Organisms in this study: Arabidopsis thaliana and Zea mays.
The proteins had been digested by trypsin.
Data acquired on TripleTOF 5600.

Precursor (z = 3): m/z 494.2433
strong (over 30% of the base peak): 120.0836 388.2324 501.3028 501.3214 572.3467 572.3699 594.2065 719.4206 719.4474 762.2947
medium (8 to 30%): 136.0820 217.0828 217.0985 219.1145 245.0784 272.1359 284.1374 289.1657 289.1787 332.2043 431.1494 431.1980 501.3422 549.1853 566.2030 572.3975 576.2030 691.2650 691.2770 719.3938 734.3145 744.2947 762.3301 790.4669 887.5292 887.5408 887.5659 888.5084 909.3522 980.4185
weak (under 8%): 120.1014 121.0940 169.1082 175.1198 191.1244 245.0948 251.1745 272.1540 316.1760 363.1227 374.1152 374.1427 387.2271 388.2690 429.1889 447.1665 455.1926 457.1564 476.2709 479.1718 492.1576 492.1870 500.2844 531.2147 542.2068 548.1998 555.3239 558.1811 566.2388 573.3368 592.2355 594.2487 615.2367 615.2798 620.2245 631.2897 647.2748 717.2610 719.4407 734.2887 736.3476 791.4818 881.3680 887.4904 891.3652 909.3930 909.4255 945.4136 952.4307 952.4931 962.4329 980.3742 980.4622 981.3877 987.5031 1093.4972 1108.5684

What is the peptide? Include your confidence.
DEEGYPAFALVNR (confidence 0.99)

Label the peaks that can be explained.
y1	175.12
y2	289.17
y3	388.23
y4	501.32
y5	572.35
y6	719.42
y7	790.47
y8	887.49
b2	245.08
b3	374.12
b4	431.15
b5	594.21
b6	691.27
b7	762.29
b8	909.35
b9	980.42
b10	1093.50
y2-NH3	272.14
y5-NH3	555.32
y7-NH3²⁺	387.23
b5-H2O	576.20
b7-H2O	744.29
b8-H2O	891.37
a2	217.08
a8	881.37
int(AF)	219.11
int(FAL)	332.20
int(PAFAL)	500.28
F immonium	120.08
y7 iso1	791.48